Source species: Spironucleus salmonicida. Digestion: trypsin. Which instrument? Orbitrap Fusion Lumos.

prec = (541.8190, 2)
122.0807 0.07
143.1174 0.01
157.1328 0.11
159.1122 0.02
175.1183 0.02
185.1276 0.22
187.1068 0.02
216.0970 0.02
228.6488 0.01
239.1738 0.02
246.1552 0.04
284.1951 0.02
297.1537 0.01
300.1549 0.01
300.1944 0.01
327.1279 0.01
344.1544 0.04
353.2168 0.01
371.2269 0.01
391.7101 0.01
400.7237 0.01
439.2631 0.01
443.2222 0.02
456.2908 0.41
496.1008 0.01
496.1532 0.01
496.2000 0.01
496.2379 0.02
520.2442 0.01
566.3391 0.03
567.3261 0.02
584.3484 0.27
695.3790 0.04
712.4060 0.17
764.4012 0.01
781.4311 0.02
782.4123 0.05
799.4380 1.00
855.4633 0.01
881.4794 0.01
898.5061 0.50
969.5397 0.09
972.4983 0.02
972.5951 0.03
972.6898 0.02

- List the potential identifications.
  LAVSQQPLAR (99%)

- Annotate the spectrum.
  157.1328 a2
159.1122 internal VS-CO
175.1183 y1
185.1276 b2
187.1068 internal VS
216.0970 internal SQ
246.1552 y2
284.1951 b3
344.1544 internal SQQ
353.2168 b4-H2O
371.2269 b4
391.7101 y7-NH3^2
439.2631 y4-NH3
443.2222 internal VSQQ
456.2908 y4
567.3261 y5-NH3
584.3484 y5
695.3790 y6-NH3
712.4060 y6
781.4311 y7-H2O
782.4123 y7-NH3
799.4380 y7
881.4794 y8-NH3
898.5061 y8
969.5397 y9